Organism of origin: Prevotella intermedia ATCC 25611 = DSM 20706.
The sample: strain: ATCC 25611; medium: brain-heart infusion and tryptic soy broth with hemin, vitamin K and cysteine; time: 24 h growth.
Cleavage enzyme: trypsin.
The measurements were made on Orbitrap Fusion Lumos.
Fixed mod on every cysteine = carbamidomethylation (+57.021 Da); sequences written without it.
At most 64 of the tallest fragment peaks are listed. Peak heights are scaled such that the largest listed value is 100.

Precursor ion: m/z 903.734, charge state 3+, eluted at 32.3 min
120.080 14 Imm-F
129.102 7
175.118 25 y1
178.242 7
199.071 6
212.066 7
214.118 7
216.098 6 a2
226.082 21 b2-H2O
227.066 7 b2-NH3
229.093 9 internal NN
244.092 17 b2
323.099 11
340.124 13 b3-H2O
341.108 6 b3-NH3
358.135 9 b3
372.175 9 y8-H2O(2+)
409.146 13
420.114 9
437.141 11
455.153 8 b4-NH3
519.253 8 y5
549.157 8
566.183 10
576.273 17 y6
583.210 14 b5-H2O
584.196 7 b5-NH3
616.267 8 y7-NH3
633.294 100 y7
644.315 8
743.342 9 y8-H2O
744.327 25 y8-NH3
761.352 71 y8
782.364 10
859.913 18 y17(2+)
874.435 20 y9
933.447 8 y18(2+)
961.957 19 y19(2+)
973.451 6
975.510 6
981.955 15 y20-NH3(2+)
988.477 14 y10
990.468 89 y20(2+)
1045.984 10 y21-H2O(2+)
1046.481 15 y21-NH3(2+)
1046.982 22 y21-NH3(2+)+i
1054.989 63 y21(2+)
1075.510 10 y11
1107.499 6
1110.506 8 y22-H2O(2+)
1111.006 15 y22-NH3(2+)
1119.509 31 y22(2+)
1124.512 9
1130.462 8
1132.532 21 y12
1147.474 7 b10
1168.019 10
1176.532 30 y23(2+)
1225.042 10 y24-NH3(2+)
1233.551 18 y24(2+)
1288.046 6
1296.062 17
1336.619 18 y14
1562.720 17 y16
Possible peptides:
* ENNNEEGGFRPEGFGSNLQGGGSAER - 99%
Modifications: none | Intensity explained: 83% | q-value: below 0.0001 | Observed mass: 2708.180 Da | Stretches of unproven order: E1-N2, P11-E12, G13-F14, G22-E25